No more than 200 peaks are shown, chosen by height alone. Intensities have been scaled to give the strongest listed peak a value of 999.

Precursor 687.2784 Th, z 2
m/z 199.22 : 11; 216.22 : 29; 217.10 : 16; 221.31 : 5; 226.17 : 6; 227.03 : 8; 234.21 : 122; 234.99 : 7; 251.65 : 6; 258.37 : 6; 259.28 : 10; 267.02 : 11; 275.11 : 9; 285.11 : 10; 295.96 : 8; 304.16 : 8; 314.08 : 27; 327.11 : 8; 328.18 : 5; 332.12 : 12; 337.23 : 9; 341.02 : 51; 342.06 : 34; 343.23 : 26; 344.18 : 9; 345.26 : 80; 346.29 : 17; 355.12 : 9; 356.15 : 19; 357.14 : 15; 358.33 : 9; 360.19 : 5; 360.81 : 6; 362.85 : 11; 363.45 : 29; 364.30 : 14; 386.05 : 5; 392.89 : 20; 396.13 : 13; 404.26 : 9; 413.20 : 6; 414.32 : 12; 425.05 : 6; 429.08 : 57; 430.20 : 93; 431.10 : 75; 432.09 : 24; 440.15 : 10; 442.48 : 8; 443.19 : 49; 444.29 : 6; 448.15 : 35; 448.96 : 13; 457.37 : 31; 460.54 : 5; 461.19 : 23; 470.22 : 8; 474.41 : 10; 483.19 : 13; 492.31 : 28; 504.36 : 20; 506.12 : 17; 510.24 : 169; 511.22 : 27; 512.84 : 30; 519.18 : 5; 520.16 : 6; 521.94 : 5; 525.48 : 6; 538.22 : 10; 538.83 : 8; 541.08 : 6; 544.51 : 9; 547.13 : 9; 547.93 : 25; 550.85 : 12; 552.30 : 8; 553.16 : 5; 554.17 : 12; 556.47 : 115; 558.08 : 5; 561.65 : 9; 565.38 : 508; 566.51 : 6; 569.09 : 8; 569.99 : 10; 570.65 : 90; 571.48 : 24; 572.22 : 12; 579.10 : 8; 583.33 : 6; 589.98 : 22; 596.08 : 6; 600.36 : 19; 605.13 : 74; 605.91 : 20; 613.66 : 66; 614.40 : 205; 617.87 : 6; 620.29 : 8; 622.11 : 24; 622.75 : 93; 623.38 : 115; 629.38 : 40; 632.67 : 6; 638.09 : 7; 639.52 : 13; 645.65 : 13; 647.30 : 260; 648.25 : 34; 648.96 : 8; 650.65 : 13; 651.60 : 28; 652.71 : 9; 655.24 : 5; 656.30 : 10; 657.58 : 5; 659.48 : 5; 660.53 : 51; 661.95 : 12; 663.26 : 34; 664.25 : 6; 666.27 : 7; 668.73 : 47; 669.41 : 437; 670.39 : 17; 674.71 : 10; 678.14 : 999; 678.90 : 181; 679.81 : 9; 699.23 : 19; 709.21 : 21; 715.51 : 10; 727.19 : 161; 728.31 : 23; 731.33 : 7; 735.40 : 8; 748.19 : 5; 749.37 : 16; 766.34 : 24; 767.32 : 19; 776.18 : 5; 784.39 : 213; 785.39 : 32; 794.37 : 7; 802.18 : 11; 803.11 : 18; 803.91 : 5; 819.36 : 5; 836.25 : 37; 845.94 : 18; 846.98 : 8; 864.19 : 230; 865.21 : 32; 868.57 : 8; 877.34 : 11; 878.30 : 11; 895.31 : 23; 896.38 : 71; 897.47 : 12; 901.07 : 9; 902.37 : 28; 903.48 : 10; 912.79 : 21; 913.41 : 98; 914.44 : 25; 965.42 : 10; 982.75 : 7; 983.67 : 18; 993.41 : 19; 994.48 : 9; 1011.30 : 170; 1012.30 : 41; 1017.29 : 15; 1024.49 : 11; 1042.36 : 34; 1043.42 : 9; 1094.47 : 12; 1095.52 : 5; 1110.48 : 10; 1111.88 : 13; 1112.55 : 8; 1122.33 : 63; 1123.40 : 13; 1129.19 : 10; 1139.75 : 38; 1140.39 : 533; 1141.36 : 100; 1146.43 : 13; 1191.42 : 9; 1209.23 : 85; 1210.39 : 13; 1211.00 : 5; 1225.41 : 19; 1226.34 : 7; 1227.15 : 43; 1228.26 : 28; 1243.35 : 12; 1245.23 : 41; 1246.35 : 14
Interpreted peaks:
* 216.22 = y2-H2O
* 234.21 = y2
* 314.08 = b3-H2O
* 345.26 = y3-H2O
* 443.19 = b4-H2O
* 444.29 = b4-H2O iso1
* 457.37 = y7++
* 461.19 = b4
* 492.31 = y4-H2O
* 510.24 = y4
* 511.22 = y4 iso1
* 556.47 = y9-H2O++
* 565.38 = y9++
* 570.65 = b9++
* 622.75 = y10++
* 629.38 = y5-H2O
* 647.30 = y5
* 648.25 = y5 iso1
* 678.14 = precursor-H2O++
* 709.21 = b6-H2O
* 727.19 = b6
* 728.31 = b6 iso1
* 766.34 = y6-H2O
* 784.39 = y6
* 785.39 = y6 iso1
* 836.25 = a7
* 864.19 = b7
* 865.21 = b7 iso1
* 895.31 = y7-H2O
* 896.38 = y7-NH3
* 897.47 = y7-NH3 iso1
* 913.41 = y7
* 914.44 = y7 iso1
* 1011.30 = b8
* 1012.30 = b8 iso1
* 1042.36 = y8
* 1043.42 = y8 iso1
* 1122.33 = b9-H2O
* 1123.40 = b9-H2O iso1
* 1140.39 = b9
* 1141.36 = b9 iso1
Sequence: [Acetyl]-SDSEEHHFESK (0.99)
Molecular formula: C57H80N16O24
Precursor mass error: -7.9 ppm
Bonds covered: 9 of 10
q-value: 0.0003
Precursor neutral mass: 1372.542 Da

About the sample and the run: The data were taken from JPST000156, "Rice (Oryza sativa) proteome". The sample material stems from Oryza sativa. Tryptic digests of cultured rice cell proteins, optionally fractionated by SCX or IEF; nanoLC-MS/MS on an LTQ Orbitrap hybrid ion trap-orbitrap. The sample: material: undifferentiated cultured cells; extract: tryptic digest; fraction: IEF fraction 1. Digestion was done with trypsin. Which instrument? LTQ Orbitrap. Fragment m/z values are accurate only to about 0.5.